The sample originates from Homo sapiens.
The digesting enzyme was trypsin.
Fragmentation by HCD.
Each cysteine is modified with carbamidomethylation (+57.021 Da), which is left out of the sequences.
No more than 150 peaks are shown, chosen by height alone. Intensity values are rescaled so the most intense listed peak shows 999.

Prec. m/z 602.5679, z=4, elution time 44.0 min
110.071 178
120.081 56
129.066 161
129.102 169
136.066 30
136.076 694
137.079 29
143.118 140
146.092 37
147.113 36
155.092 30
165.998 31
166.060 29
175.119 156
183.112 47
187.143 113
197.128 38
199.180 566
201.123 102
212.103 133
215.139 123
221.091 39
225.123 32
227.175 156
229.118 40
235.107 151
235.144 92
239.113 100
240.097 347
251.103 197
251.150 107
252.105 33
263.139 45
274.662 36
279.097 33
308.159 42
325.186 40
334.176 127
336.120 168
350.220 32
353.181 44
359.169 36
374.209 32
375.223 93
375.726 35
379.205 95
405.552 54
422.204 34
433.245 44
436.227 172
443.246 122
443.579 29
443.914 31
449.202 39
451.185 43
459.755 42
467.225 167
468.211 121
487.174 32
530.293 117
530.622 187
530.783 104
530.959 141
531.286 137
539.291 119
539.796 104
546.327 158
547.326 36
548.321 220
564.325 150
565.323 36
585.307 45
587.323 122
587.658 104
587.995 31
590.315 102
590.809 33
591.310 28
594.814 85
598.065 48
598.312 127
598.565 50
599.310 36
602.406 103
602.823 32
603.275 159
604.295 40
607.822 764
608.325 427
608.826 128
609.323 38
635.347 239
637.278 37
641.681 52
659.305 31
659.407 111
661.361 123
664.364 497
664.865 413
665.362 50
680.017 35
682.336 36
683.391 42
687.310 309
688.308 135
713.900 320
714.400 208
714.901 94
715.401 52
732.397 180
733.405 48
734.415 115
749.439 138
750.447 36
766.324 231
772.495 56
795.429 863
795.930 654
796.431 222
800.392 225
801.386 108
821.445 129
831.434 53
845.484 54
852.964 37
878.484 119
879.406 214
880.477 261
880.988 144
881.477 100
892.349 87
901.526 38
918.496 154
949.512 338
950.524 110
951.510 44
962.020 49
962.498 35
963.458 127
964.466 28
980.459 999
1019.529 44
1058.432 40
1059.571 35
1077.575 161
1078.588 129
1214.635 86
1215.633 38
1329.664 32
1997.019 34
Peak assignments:
175.119: y1 +R
436.227: y3 +FN
564.325: y4 +K
749.439: y6 +GK
375.223: y6²⁺
878.484: y7 +E
949.512: y8 +A
1077.575: y9 +Q
539.291: y9²⁺
1214.635: y10 +H
607.822: y10²⁺
405.552: y10³⁺
664.364: y11²⁺ +I
443.246: y11³⁺
713.900: y12²⁺ +V
795.429: y13²⁺ +Y
530.622: y13³⁺
880.477: y15²⁺ +GI
587.323: y15³⁺
962.020: y16²⁺ +Y
641.681: y16³⁺
1019.529: y17²⁺ +D
680.017: y17³⁺
1059.571: y9-H2O
530.293: y9-H2O²⁺
530.783: y9-NH3²⁺
239.113: b2-H2O
240.097: b2-NH3
353.181: b3-NH3
467.225: b4-H2O
468.211: b4-NH3
687.310: b6-H2O
800.392: b7-H2O
963.458: b8-H2O
598.065: precursor-H2O⁴⁺
598.312: precursor-NH3⁴⁺
201.123: LD-CO internal
221.091: YG internal
229.118: LD internal
235.144: YV-CO internal
251.103: DY-CO internal
251.150: IH internal
263.139: YV internal
279.097: DY internal
334.176: YGI internal
336.120: DYG internal
350.220: VIH internal
379.205: IHQ internal
433.245: GIYV internal
449.202: LDYG internal
110.071: imm. H
120.081: imm. F
136.076: imm. Y
137.079: imm. Y M+1
252.105: DY-CO internal M+1
375.726: y6²⁺ M+1
443.579: y11³⁺ M+1
443.914: y11³⁺ M+2
530.959: y13³⁺ M+1
531.286: y9-NH3²⁺ M+1
539.796: y9²⁺ M+1
565.323: y4 M+1
587.658: y15³⁺ M+1
587.995: y15³⁺ M+2
598.565: precursor-NH3⁴⁺ M+1
608.325: y10²⁺ M+1
608.826: y10²⁺ M+2
609.323: y10²⁺ M+3
664.865: y11²⁺ M+1
665.362: y11²⁺ M+2
688.308: b6-H2O M+1
714.400: y12²⁺ M+1
714.901: y12²⁺ M+2
715.401: y12²⁺ M+3
750.447: y6 M+1
795.930: y13²⁺ M+1
796.431: y13²⁺ M+2
950.524: y8 M+1
964.466: b8-H2O M+1
1215.633: y10 M+1
Sequences that fit:
- QQLDYGIYVIHQAEGKKFNR [secure, 99%]
Formula: C109H167N31O31 | Precursor mass error: -0.8 ppm | Share of listed intensity explained: 63% | Bonds covered: 14 of 19 | Taxon: Homo sapiens | Precursor neutral mass: 2406.242 Da